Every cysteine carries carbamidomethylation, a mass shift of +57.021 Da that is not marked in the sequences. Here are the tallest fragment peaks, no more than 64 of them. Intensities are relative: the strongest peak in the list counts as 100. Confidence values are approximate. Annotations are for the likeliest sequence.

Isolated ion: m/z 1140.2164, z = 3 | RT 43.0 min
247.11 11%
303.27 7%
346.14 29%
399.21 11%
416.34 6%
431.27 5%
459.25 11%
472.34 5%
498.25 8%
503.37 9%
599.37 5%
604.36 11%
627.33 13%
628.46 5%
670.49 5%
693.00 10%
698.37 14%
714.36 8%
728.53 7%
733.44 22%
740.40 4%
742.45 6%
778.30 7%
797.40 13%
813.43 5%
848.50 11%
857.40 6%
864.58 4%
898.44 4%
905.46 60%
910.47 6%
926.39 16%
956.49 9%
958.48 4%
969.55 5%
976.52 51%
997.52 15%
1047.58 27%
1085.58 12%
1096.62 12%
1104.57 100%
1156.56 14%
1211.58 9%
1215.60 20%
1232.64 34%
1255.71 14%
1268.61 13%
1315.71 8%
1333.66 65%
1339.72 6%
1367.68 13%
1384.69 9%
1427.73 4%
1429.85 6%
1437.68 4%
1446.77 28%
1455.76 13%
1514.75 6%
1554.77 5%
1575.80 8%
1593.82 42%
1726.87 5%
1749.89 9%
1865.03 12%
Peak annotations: 303.27 (y2); 416.34 (y3); 503.37 (y4); 604.36 (y5); 733.44 (y6); 848.50 (y7); 905.46 (y8); 976.52 (y9); 1047.58 (y10); 1104.57 (y11); 1232.64 (y12); 1333.66 (y13); 1446.77 (y14); 1593.82 (y15); 797.40 (y15^2); 1749.89 (y17); 1865.03 (y18); 247.11 (b2); 346.14 (b3); 459.25 (b4); 742.45 (b7); 857.40 (b8); 956.49 (b9); 1085.58 (b10); 1156.56 (b11); 1255.71 (b12); 1384.69 (b13); 693.00 (b13^2); 1455.76 (b14); 728.53 (b14^2); 1554.77 (b15); 1726.87 (b17); 399.21 (y3-17); 958.48 (y9-18); 1215.60 (y12-17); 1315.71 (y13-18); 1429.85 (y14-17); 1575.80 (y15-18); 1367.68 (b13-17); 1437.68 (b14-18); 431.27 (a4); 714.36 (a7); 1427.73 (a14)
Leading candidate: MDVLPDADVEAVEAVDGVFLTQGAAGDETSIQR (almost certain)
Chemical formula: C145H232N38O55S
Monoisotopic mass: 3417.6246 Da
Precursor error: +0.8 ppm
Intensity explained: 82%
Bonds covered: 28 of 32
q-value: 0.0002
Neutral mass: 3417.627 Da

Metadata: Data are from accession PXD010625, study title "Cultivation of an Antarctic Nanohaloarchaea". Experimental condition: run type: fraction series; organism: Candidatus Nanohaloarchaeum antarcticus with Halorubrum lacusprofundi (enrichment co-culture); material: cells (whole cell protein extract); extract: SDS-PAGE gel slice, in-gel trypsin digest; fraction: gel slice below 52 kDa. Protein digestion was performed with trypsin. Instrument: Orbitrap Fusion Lumos. Fragment m/z values are accurate only to about 0.5.